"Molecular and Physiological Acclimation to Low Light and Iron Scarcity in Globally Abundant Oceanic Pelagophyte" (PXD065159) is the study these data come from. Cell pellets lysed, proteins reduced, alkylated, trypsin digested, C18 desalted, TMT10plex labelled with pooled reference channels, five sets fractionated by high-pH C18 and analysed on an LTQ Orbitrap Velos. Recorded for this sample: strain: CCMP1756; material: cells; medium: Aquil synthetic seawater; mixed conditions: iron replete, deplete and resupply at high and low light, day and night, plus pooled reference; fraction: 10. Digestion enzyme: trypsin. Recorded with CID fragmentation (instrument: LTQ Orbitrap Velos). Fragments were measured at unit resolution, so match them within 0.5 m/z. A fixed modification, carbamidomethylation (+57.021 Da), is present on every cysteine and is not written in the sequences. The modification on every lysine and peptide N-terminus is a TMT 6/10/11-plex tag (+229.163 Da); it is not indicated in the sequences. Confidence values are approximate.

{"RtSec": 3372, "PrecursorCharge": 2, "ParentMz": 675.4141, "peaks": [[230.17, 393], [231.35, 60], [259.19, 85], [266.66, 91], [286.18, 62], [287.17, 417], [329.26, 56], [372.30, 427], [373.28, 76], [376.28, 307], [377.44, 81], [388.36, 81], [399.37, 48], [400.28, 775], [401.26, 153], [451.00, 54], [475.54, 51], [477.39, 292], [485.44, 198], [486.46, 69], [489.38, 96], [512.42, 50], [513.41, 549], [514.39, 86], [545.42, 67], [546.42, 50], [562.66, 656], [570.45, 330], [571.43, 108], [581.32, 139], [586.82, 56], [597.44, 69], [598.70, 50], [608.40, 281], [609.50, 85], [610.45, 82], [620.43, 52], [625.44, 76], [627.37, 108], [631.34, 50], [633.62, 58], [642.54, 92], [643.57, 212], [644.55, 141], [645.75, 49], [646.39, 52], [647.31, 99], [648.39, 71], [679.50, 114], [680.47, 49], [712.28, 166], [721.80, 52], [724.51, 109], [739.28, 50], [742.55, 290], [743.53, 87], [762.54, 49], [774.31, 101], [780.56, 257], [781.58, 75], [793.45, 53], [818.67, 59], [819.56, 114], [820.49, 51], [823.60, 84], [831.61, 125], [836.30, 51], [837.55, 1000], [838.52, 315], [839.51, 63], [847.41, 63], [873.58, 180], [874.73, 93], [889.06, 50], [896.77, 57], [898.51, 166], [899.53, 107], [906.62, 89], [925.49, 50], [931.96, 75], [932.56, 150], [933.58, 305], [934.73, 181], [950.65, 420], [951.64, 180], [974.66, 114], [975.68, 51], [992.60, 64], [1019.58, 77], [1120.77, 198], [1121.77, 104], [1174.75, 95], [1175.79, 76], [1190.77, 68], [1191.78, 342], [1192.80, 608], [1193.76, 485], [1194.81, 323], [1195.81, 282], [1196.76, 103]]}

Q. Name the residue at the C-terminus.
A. Lysine (K)

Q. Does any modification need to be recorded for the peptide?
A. The answer is no.

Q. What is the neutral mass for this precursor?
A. The neutral mass is 1348.814 Da, from (m/z − 1.00728) × 2.

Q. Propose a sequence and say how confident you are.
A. GLIGTAMTK
Reliability: 99%

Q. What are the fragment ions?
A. y6 at 837.55, b2 at 400.28, b3 at 513.41, a2 at 372.30, y7 at 950.65, b1 at 287.17, b4 at 570.45, y6 13C at 838.52, y1 at 376.28, y7-NH3 at 933.58, y2 at 477.39, b6 at 742.55, y3 at 608.40, y5 at 780.56, a3 at 485.44, y7-NH3 13C at 934.73, b7 at 873.58, y7 13C at 951.64, b2 13C at 401.26, y7-H2O at 932.56, y6-H2O at 819.56, b8 at 974.66, y4 at 679.50, b6-H2O at 724.51, b4 13C at 571.43, b7 13C at 874.73, b6 13C at 743.53, b3 13C at 514.39, y3 13C at 609.50, a1 at 259.19, y1 13C at 377.44, y5 13C at 781.58, b8 13C at 975.68, y4 13C at 680.47, y5-H2O at 762.54